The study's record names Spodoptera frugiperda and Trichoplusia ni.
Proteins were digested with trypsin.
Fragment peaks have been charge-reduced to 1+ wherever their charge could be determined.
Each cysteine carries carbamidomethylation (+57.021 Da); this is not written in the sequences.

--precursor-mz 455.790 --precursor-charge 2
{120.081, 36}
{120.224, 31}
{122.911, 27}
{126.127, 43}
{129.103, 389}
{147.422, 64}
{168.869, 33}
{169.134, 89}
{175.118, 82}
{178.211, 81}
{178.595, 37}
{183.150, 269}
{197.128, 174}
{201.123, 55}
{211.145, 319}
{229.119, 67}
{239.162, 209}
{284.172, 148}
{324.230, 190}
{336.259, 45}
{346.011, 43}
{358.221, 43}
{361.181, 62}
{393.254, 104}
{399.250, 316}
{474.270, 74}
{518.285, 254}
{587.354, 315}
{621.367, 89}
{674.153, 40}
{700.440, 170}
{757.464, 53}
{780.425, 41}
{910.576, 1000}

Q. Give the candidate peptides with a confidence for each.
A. IPILLADR [high, 99%]

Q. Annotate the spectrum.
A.
y(1)	175.118
a(2)	183.150
b(2)	211.145
b(3)	324.230
y(3)	361.181
y(7)++	399.250
y(4)	474.270
y(5)	587.354
y(6)	700.440
prec	910.576

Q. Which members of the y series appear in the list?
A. y1, y3, y4, y5, y6 and y7.

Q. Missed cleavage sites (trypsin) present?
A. No.

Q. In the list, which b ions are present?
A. b2 and b3.